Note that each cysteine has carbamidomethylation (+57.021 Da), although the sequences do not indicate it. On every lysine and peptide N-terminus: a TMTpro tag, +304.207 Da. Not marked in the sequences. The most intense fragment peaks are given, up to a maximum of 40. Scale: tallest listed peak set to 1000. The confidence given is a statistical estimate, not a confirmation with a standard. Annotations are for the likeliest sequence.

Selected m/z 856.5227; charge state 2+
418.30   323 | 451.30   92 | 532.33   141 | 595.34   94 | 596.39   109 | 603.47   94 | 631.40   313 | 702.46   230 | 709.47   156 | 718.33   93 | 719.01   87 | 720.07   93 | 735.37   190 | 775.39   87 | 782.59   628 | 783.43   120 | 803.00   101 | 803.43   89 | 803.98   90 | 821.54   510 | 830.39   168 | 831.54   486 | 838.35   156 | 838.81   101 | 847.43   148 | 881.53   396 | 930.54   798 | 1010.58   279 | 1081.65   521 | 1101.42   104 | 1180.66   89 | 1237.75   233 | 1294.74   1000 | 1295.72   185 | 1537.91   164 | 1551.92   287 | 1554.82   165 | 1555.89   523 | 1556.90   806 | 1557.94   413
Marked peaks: 782.59 (y7), 881.53 (y8 +V), 1010.58 (y9 +E), 1081.65 (y10 +A), 1180.66 (y11 +V), 1237.75 (y12 +G), 1294.74 (y13 +G), 418.30 (b1 +L), 532.33 (b3 +GG), 631.40 (b4 +V), 702.46 (b5 +A), 831.54 (b6 +E), 930.54 (b7 +V), 1537.91 (b13), 596.39 (y5-H2O), 603.47 (a4), 803.43 (a6), 847.43 (precursor-H2O^2), 783.43 (y7 iso1), 1295.72 (y13 iso1)
Candidates:
#1 LGGVAEVPAVQLVR - secure, 99%
Modifications: only the fixed ones | Molecular formula: C71[13C]7H135N19[15N]2O21 | Theoretical neutral mass: 1711.0317 Da | Error: -0.5 ppm | Intensity explained: 60% | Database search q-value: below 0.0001 | Protein: Glutamate--cysteine ligase (KY5_1104c, A0A291Q3E0) | Position in protein: 401-414 | Order taken from the database: P8-V13

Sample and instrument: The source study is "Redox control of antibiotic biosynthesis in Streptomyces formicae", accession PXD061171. Sample species: Streptomyces formicae. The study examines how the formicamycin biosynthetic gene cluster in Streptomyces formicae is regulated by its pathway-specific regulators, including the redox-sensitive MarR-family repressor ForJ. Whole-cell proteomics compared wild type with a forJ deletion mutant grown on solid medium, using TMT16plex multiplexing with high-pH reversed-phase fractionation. The peptides result from digestion with trypsin. Acquisition: CID on Orbitrap Eclipse. Fragments were measured at unit resolution, so match them within 0.5 m/z.